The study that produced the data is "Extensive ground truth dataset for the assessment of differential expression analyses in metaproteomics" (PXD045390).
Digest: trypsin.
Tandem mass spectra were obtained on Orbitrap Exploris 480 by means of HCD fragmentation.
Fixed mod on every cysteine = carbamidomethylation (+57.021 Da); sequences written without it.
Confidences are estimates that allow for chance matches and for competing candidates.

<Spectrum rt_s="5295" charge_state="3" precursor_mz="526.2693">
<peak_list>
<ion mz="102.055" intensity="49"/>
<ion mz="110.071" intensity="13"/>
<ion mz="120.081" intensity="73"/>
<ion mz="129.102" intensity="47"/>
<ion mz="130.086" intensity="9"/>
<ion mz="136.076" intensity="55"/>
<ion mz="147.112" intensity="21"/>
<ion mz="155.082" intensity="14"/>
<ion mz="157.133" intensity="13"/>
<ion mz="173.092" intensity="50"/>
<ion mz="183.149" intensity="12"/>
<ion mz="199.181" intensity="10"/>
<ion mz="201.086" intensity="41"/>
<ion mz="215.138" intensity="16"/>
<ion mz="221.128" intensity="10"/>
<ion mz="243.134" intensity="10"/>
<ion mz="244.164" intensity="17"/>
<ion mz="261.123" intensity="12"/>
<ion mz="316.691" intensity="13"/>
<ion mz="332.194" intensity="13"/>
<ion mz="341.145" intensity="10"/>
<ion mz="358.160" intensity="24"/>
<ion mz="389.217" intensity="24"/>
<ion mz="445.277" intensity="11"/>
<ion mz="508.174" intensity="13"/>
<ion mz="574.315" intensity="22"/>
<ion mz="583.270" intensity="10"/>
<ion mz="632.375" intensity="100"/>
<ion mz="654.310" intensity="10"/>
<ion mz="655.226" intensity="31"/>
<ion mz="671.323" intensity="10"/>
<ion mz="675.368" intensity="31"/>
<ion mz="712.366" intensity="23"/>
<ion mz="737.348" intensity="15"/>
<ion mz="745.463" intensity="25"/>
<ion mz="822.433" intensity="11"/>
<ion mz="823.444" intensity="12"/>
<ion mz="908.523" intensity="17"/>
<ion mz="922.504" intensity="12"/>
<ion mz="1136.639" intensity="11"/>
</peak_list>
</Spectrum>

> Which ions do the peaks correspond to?
mz,ion
102.055,imm(E)
120.081,imm(F)
129.102,y1-H2O
130.086,y1-NH3
147.112,y1
183.149,a2
332.194,y3
341.145,internal-PGAD
445.277,y4
574.315,y5
583.270,b6
654.310,b7
675.368,y6
737.348,b8-H2O
822.433,y7

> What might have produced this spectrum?
1. IPGADEATFTELANK, confident, 99%
Another precursor seems to contribute: AELEDLYLPYKPK/3 at m/z 526.95, with b2 201.086, y2 244.164, y5 632.375, b6 671.323, y6 745.463, y7 908.523, y9 1136.639